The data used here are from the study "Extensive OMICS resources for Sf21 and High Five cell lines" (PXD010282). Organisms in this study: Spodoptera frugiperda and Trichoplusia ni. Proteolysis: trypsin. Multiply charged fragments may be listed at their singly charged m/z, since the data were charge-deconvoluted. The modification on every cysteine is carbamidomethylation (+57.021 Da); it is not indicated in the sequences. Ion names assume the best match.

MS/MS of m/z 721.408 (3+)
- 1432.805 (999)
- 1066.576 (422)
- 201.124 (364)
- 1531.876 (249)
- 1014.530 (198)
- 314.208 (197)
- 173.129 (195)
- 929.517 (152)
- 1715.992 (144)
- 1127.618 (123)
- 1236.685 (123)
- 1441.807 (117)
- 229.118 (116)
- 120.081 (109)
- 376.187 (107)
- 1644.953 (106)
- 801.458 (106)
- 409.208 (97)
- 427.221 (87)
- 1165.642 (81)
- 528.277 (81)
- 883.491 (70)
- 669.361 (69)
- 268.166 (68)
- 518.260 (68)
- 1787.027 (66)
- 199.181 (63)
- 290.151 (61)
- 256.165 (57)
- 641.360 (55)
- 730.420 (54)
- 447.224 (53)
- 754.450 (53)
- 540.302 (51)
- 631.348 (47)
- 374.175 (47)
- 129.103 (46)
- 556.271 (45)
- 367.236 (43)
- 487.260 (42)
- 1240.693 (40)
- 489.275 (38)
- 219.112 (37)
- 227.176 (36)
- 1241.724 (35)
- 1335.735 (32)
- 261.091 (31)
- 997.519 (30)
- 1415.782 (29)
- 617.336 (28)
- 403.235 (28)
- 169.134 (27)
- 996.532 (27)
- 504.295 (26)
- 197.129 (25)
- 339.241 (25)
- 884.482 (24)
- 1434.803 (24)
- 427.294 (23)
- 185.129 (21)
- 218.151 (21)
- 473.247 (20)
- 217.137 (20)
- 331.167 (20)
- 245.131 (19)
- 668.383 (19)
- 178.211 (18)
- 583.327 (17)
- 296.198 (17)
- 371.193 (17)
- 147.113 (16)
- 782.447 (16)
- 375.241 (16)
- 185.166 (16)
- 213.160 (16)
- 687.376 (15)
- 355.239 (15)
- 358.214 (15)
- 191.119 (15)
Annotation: 489.275 y5, 617.336 y6, 801.458 y8, 929.517 y9, 1066.576 y10, 1165.642 y11, 583.327 y11^2, 1236.685 y12, 668.383 y13^2, 1531.876 y15, 1644.953 y16, 1715.992 y17, 1787.027 y18, 229.118 b2, 376.187 b3, 447.224 b4, 518.260 b5, 631.348 b6, 730.420 b7, 1432.805 b14, 201.124 a2, 169.134 int(VP-CO), 185.129 int(AL), 185.166 int(LV-CO), 191.119 int(FA-CO), 197.129 int(VP), 213.160 int(LV), 219.112 int(FA), 256.165 int(AAL), 268.166 int(PVA), 290.151 int(FAA), 296.198 int(VPV), 367.236 int(VPVA), 403.235 int(LFAA), 504.295 int(PVAVH), 120.081 imm F
Proposed sequence: DLFAALVPVAVHQALQTAAAR
Estimated probability: 98%
Formula: C98H160N28O27
Calculated monoisotopic mass: 2161.2008 Da
Intensity explained: 64%
Bond coverage: 15 of 20
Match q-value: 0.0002
Protein match: Programmed cell death 6-interacting protein (LOC113493341, A0A7E5VFQ6)
Protein positions: 366-386
Organism: Trichoplusia ni
Neutral mass: 2161.202 Da
Residues whose order the peaks leave open: D1-L2, T17-R21